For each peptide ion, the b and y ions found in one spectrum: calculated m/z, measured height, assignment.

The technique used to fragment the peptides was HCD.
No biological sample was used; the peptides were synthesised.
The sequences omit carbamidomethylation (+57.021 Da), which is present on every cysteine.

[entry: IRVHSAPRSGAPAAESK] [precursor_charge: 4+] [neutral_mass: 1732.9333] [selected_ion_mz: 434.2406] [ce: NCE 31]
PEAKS
{147.113, 90} = y1;{234.145, 360} = y2;{253.664, 100} = b4++;{270.192, 40} = b2;{297.180, 120} = b5++;{301.661, 190} = y6++;{332.698, 40} = b6++;{354.537, 20} = b10+++
{363.187, 60} = y3;{369.261, 20} = b3;{378.216, 60} = b11+++;{409.206, 20} = y9++;{434.225, 819} = y4;{455.901, 20} = y14+++;{457.925, 20} = b14+++;{505.262, 170} = y5
{531.302, 80} = b10++;{535.783, 230} = y11++;{540.957, 40} = y16+++;{566.820, 999} = b11++;{571.302, 80} = y12++;{602.314, 80} = y6;{614.818, 200} = y13++;{650.865, 320} = b13++
{664.389, 30} = b6;{686.384, 240} = b14++;{750.905, 60} = b15++
$$$$

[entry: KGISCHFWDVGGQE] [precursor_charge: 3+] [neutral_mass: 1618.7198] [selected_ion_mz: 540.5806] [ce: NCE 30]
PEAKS
{148.060, 599} = y1;{186.124, 10} = b2;{276.119, 30} = y2;{299.208, 20} = b3;{342.168, 50} = b6++;{386.240, 10} = b4;{415.703, 60} = b7++;{508.742, 110} = b8++
{566.256, 999} = b9++;{615.790, 450} = b10++;{644.301, 589} = b11++;{672.811, 500} = b12++;{683.329, 90} = b6;{736.841, 180} = b13++;{830.398, 100} = b7;{1016.477, 30} = b8
{1131.504, 60} = b9;{1344.615, 10} = b12
$$$$

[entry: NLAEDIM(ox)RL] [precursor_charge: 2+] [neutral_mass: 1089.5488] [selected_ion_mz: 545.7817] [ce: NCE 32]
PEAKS
{132.102, 20} = y1;{228.134, 450} = b2;{288.203, 40} = y2;{299.171, 180} = b3;{428.214, 10} = b4;{432.218, 10} = y7++;{435.238, 90} = y3;{488.760, 10} = y8++
{548.323, 160} = y4;{663.349, 250} = y5;{792.392, 450} = y6;{863.429, 999} = y7;{976.513, 20} = y8
$$$$